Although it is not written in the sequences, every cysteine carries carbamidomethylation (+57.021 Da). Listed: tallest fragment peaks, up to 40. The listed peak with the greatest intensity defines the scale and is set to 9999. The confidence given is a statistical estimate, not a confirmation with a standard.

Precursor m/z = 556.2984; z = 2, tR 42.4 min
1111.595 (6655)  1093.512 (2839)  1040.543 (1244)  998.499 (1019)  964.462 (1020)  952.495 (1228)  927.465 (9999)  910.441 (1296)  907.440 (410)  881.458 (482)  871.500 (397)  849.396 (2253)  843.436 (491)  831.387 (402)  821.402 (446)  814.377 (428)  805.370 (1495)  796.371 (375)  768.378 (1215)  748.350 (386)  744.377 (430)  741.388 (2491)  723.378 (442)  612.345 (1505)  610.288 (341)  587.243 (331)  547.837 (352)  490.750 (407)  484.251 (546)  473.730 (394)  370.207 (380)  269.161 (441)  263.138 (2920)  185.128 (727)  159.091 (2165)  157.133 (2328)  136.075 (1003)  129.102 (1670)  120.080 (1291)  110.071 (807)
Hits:
1. ALWEKNTHL [99%]
PTMs: none; Calculated monoisotopic mass: 1110.5822 Da; Bond coverage: 8 of 8
Fragment annotation: y7 = 927.465, y6 = 741.388, a2 = 157.133, immonium W = 159.091, y5 = 612.345, y7-NH3 = 910.441, y8 = 1040.543, immonium H = 110.071, b2 = 185.128, y4 = 484.251, b7 = 843.436, y6-H2O = 723.378, y2 = 269.161, b8^2 = 490.750, y3 = 370.207

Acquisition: Conditions of this sample: organism: Homo sapiens infected with Mycobacterium bovis BCG; strain: THP-1; material: macrophage-like cells (PMA-differentiated); treatment: infection with BCG-GFP; extract: HLA class I-bound peptides (W6/32 immunoprecipitation); fraction: pooled odd HPLC fractions. Protease: none. Instrument of acquisition: Orbitrap Fusion Lumos.